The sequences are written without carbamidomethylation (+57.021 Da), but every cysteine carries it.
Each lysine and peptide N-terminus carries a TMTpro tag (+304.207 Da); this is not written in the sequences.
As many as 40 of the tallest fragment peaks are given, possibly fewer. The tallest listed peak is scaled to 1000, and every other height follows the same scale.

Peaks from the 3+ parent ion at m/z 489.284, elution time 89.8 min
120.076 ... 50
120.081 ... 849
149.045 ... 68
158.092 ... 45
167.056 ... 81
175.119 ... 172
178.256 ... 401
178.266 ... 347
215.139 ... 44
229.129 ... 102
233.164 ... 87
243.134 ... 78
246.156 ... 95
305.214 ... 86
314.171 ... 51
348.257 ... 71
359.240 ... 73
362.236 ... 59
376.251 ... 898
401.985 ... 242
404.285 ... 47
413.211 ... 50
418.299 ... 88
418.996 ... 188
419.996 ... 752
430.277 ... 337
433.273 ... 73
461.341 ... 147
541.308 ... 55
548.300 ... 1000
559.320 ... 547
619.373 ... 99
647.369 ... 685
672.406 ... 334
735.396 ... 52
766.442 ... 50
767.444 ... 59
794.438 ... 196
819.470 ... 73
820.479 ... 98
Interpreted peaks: 175.12 = y1 +R | 246.16 = y2 +A | 359.24 = y3 +L | 430.28 = y4 +A | 559.32 = y5 +E | 672.41 = y6 +L | 819.47 = y7 +F | 362.24 = b1 +G | 433.27 = b2 +A | 548.30 = b3 +D | 647.37 = b4 +V | 794.44 = b5 +F | 158.09 = y1-NH3 | 229.13 = y2-NH3 | 541.31 = y5-H2O | 619.37 = a4 | 766.44 = a5 | 215.14 = internal-LE-CO | 243.13 = internal-LE | 314.17 = internal-LEA | 120.08 = immonium F | 305.21 = tag ion
Likeliest peptide: GADVFLEALAR - 0.99
Matched intensity: 58% | Bond coverage: 10 of 10 | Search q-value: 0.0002 | Source protein: Glycogen [starch] synthase, muscle (Gys1, Q9Z1E4) | Location: 338-348 | Protein's organism: Mus musculus

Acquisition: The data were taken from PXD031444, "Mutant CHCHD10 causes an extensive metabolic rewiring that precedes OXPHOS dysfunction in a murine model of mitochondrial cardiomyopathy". The sample originates from Mus musculus. Conditions of this sample: material: heart. The digestion used trypsin. Measured on Orbitrap Fusion Lumos (HCD).